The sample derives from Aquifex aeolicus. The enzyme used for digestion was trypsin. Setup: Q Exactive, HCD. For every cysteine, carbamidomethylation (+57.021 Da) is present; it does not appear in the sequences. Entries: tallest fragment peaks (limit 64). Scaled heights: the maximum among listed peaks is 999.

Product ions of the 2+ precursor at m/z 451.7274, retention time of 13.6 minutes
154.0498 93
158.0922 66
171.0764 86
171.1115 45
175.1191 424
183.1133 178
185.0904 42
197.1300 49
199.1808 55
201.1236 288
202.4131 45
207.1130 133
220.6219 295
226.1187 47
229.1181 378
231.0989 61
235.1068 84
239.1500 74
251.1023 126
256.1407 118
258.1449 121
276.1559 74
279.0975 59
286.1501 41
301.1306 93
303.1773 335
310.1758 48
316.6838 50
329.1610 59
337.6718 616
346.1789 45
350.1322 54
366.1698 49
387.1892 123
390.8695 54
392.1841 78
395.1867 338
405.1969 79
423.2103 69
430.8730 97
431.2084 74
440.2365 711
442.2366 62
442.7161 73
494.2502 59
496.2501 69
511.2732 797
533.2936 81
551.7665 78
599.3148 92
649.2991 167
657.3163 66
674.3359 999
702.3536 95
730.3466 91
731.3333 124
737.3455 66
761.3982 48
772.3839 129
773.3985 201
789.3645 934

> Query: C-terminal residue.
It is arginine (R).

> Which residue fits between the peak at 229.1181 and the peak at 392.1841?
The match is tyrosine (Y): gap 163.0660, residue mass 163.0633.

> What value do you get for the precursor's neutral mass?
901.440 Da, found by subtracting 1.00728 from the m/z and multiplying the difference by 2.

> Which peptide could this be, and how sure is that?
LDYAHQR
Confidence: 0.99
Next best: -

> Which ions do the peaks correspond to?
175.12: y1, 303.18: y2, 440.24: y3, 511.27: y4, 256.14: y4^2, 674.34: y5, 337.67: y5^2, 789.36: y6, 395.19: y6^2, 229.12: b2, 392.18: b3, 158.09: y1-NH3, 286.15: y2-NH3, 423.21: y3-NH3, 494.25: y4-NH3, 657.32: y5-NH3, 329.16: y5-NH3^2, 201.12: a2, 207.11: int(YA-CO), 235.11: int(YA), 251.10: int(DY-CO), 279.10: int(DY), 350.13: int(DYA)